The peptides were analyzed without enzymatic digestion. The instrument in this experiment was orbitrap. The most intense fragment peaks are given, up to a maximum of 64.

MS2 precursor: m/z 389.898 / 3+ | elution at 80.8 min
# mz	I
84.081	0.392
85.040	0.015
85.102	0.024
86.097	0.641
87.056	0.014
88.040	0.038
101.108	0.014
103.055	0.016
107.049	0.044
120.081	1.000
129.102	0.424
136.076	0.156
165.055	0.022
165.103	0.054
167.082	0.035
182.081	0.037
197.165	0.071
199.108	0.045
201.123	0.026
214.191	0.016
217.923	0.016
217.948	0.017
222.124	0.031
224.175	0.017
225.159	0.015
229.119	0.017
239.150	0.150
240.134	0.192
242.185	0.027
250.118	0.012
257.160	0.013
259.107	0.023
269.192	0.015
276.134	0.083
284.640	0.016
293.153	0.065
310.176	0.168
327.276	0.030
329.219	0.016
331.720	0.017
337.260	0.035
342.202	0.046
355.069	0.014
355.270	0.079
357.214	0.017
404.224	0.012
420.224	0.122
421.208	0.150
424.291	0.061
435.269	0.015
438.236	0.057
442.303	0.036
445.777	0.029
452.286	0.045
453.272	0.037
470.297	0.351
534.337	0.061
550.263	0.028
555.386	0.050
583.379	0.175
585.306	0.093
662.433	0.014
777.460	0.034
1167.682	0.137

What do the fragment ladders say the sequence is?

Charge 3+ and m/z 389.898 put the neutral mass of the precursor at 1166.672 Da.

y ladder as read from the C-terminus, with water plus a proton (19.018) as the base:
y1 182.081: +163.063 = Y
y2 310.176: +128.095 = K
y3 438.236: +128.060 = Q
y4 585.306: +147.070 = F
Remaining mass between the last y ion and MH+: 582.37 = a stretch of undetermined residues

b series from the N-terminal end, starting value H+ (1.007):
b2 242.185: +241.178 = a gap that could be K + L/I
b3 355.270: +113.085 = L/I
b4 470.297: +115.027 = D
b5 583.379: +113.082 = L/I

The steps fix {241.178}LDLFQKY, where a mass stands for residues that they leave open. I and L are not distinguished.

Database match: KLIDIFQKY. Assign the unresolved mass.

The gap of 241.178 is KL, calculated 241.179.
The whole peptide comes to 1166.670 Da, against 1166.672 measured.

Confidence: secure
Ions assigned: 182.081 -> y1, 310.176 -> y2, 438.236 -> y3, 585.306 -> y4, 293.153 -> y4(2+), 242.185 -> b2, 355.270 -> b3, 470.297 -> b4, 583.379 -> b5, 420.224 -> y3-H2O, 421.208 -> y3-NH3, 284.640 -> y4-NH3(2+), 224.175 -> b2-H2O, 225.159 -> b2-NH3, 337.260 -> b3-H2O, 452.286 -> b4-H2O, 453.272 -> b4-NH3, 357.214 -> b6-NH3(2+), 101.108 -> a1, 214.191 -> a2, 327.276 -> a3, 442.303 -> a4, 555.386 -> a5, 1167.682 -> prec, 201.123 -> int ID-CO, 229.119 -> int ID, 257.160 -> int QK, 276.134 -> int FQ, 342.202 -> int LID, 84.081 -> imm K-NH3, 86.097 -> imm L/I, 88.040 -> imm D, 120.081 -> imm F, 136.076 -> imm Y